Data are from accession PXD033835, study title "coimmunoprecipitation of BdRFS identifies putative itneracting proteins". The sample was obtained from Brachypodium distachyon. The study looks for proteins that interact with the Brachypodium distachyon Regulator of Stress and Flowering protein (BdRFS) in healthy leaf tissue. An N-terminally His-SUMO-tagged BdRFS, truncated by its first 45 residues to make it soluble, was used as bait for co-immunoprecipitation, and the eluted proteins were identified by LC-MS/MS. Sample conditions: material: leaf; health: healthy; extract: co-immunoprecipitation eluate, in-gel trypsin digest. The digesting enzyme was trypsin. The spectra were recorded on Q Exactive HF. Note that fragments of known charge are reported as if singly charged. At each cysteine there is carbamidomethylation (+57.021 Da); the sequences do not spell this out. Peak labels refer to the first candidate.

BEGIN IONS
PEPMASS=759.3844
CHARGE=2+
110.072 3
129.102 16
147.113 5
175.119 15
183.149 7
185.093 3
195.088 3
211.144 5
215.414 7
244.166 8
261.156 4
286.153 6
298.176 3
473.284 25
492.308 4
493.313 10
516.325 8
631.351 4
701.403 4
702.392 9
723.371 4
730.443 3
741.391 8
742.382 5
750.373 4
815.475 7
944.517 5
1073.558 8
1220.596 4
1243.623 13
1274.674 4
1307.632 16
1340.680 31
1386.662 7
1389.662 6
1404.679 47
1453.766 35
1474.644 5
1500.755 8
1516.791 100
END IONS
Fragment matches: 147.113: y1 +K | 261.156: y2 +N | 516.325: y4 +RV | 631.351: y5 +D | 702.392: y6 +A | 815.475: y7 +I | 944.517: y8 +E | 1073.558: y9 +E | 1220.596: y10 +M[Oxidation] | 1307.632: y11 +S | 1404.679: y12 +P | 211.144: b2 +IP | 298.176: b3 +S | 129.102: y1-H2O | 1243.623: y11-CH4SO | 1340.680: y12-CH4SO | 1386.662: y12-H2O | 183.149: a2 | 750.373: p-H2O++
Match: IPSM[Oxidation]EEIADRVNK (confidence 0.99)
Modifications: oxidation on M4
Formula: C63H108N18O23S
Mass error: -0.9 ppm
Intensity explained: 43%
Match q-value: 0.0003
Protein: 5-methyltetrahydropteroyltriglutamate--homocysteine S-methyltransferase (LOC100837608, I1IG93)
Location: 705-717
Taxon: Brachypodium distachyon
Observed mass: 1516.754 Da
Order not shown by the fragments: R10-V11